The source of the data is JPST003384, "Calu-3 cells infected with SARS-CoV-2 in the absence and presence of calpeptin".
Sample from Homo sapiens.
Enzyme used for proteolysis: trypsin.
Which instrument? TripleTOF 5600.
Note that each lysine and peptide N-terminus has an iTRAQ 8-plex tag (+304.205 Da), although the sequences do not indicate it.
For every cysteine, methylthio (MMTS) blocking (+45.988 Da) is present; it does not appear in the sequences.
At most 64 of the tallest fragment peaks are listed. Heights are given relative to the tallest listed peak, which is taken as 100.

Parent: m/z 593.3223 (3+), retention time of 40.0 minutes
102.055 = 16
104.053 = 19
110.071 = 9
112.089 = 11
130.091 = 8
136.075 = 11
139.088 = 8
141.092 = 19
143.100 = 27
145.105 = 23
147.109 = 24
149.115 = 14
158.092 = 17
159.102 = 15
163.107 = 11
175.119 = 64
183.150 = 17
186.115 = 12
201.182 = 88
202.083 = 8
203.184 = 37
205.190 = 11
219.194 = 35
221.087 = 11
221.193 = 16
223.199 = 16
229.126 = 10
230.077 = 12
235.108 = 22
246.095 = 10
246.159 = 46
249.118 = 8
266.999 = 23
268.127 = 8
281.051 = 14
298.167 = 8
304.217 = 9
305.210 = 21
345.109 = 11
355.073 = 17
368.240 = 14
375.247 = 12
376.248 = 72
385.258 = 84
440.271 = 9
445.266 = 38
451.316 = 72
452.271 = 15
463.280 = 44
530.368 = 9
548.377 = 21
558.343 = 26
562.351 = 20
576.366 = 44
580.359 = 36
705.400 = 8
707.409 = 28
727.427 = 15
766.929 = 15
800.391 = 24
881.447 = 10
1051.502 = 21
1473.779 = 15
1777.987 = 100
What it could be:
  ASLENSLREVEAR [90%]
Modifications: only the fixed ones
Formula: C67[13C]7H128N23[15N]O26
Monoisotopic mass: 1776.9637 Da
Precursor mass error: -10.5 ppm
Intensity explained: 26%
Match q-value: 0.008
Protein's organism: Homo sapiens
Precursor neutral mass: 1776.945 Da
Explained peaks:
102.055,imm. E
158.092,y1-NH3
175.119,y1
229.126,y2-NH3
246.159,y2
305.210,tag ion
376.248,b1
445.266,b2-H2O
463.280,b2
548.377,a3
576.366,b3
705.400,b4